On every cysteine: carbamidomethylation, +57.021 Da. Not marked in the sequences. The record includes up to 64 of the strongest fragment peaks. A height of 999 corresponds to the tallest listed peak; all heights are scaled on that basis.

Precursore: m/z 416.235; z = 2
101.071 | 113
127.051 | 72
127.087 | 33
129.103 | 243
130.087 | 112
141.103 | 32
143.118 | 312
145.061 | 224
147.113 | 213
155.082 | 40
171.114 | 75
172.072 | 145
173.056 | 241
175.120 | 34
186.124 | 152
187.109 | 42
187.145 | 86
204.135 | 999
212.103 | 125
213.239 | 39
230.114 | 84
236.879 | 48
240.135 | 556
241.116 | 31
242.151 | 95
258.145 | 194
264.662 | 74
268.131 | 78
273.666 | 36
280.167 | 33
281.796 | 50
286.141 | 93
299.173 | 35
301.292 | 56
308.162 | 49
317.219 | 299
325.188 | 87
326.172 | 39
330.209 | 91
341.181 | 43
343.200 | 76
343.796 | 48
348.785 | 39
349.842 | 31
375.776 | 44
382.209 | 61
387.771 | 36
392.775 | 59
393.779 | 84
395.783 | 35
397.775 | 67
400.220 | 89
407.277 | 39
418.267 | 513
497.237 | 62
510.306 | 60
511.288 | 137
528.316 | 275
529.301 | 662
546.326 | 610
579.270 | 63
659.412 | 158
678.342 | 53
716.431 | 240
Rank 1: N[Deamidated]GIQTIGK
How sure: near certain
Not ruled out: nothing close
Mods: deamidation on N1
Chemical formula: C35H62N10O13
Theoretical neutral mass: 830.4498 Da
Explained intensity: 75%
Cleavages seen: 7 of 7
Protein match: Cysteine-rich secretory protein LCCL domain-containing 1 (CRISPLD1, Q9H336)
Residues: 370-377
Assignments:
101.071 | 113 "immonium Q"
127.051 | 72 "n/a"
127.087 | 33 "n/a"
129.103 | 243 "y1-H2O"
130.087 | 112 "y1-NH3"
141.103 | 32 "n/a"
143.118 | 312 "internal GI-CO"
145.061 | 224 "a2"
147.113 | 213 "y1"
155.082 | 40 "n/a"
171.114 | 75 "internal GI"
172.072 | 145 "n/a"
173.056 | 241 "b2"
175.120 | 34 "n/a"
186.124 | 152 "y2-H2O"
187.109 | 42 "y2-NH3"
187.145 | 86 "n/a"
204.135 | 999 "y2"
212.103 | 125 "internal QT-H2O"
213.239 | 39 "n/a"
230.114 | 84 "internal QT"
236.879 | 48 "n/a"
240.135 | 556 "n/a"
241.116 | 31 "n/a"
242.151 | 95 "internal IQ"
258.145 | 194 "a3"
264.662 | 74 "y5-H2O++"
268.131 | 78 "b3-H2O"
273.666 | 36 "y5++"
280.167 | 33 "n/a"
281.796 | 50 "n/a"
286.141 | 93 "b3"
299.173 | 35 "internal GIQ"
301.292 | 56 "n/a"
308.162 | 49 "n/a"
317.219 | 299 "y3"
325.188 | 87 "internal IQT-H2O"
326.172 | 39 "n/a"
330.209 | 91 "y6++"
341.181 | 43 "n/a"
343.200 | 76 "internal IQT"
343.796 | 48 "n/a"
348.785 | 39 "n/a"
349.842 | 31 "n/a"
375.776 | 44 "n/a"
382.209 | 61 "n/a"
387.771 | 36 "n/a"
392.775 | 59 "n/a"
393.779 | 84 "n/a"
395.783 | 35 "n/a"
397.775 | 67 "n/a"
400.220 | 89 "internal GIQT"
407.277 | 39 "n/a"
418.267 | 513 "y4"
497.237 | 62 "b5-H2O"
510.306 | 60 "n/a"
511.288 | 137 "n/a"
528.316 | 275 "y5-H2O"
529.301 | 662 "y5-NH3"
546.326 | 610 "y5"
579.270 | 63 "n/a"
659.412 | 158 "y6"
678.342 | 53 "n/a"
716.431 | 240 "y7"

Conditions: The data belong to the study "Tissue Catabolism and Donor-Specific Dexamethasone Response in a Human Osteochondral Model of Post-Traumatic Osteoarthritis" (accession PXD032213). Sample organism: Homo sapiens. The sample: material: articular cartilage; clinical group: normal (Collins grade 0-1); treatment: no treatment; time: 21 days culture; medium: low-glucose phenol red-free DMEM. Digested with trypsin. Instrument: Q Exactive HF-X (fragmentation by HCD).